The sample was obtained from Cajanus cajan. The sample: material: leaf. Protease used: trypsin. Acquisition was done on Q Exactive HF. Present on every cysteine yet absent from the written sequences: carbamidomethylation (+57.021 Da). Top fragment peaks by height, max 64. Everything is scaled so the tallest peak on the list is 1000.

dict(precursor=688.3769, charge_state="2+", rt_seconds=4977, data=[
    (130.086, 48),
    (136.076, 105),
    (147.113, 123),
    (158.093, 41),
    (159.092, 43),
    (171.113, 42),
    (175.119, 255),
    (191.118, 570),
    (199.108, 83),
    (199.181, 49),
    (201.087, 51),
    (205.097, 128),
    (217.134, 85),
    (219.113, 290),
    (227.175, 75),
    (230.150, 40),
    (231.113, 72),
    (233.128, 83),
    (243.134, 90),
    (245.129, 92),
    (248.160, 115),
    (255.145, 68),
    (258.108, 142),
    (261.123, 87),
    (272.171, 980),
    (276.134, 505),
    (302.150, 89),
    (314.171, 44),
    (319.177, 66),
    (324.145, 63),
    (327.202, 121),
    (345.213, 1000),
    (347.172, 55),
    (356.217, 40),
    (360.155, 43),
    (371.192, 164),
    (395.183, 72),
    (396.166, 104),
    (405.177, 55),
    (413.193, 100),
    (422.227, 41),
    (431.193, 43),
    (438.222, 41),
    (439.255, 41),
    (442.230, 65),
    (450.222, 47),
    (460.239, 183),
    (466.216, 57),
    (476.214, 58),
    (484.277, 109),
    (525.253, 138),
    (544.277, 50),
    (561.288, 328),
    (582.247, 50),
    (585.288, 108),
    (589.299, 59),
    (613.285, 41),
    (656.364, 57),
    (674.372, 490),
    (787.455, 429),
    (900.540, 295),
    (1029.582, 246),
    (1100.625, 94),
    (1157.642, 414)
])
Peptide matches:
* AFGAELILTDPTK, 0.99
Mods: none
Molecular formula: C63H102N14O20
Calculated mass: 1374.7395 Da
Error: -0.2 ppm
Matched intensity: 68%
Backbone bonds with an ion: 11 of 12
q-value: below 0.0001
Protein match: Cysteine synthase (KK1_018812, A0A151TB03)
Species: Cajanus cajan
Measured neutral mass: 1374.739 Da
Fragment assignments: 345.21 (y3), 191.12 (a2), 276.13 (b3), 674.37 (y6), 787.46 (y7), 1157.64 (y11), 561.29 (y5), 900.54 (y8), 219.11 (b2), 1029.58 (y9), 460.24 (y4), 371.19 (int GAEL), 258.11 (int GAE), 205.10 (int FG), 147.11 (y1), 327.20 (y3-H2O), 248.16 (y2), 1100.63 (y10), 243.13 (int EL), 199.11 (int PT), 227.18 (int LI), 319.18 (a4), 442.23 (y4-H2O), 589.30 (b6), 476.21 (b5), 656.36 (y6-H2O), 347.17 (b4), 405.18 (int FGAE), 201.09 (int AE), 199.18 (int LI-CO), 130.09 (y1-NH3), 314.17 (int AEL), 171.11 (int PT-CO), 230.15 (y2-H2O), 356.22 (int ELI)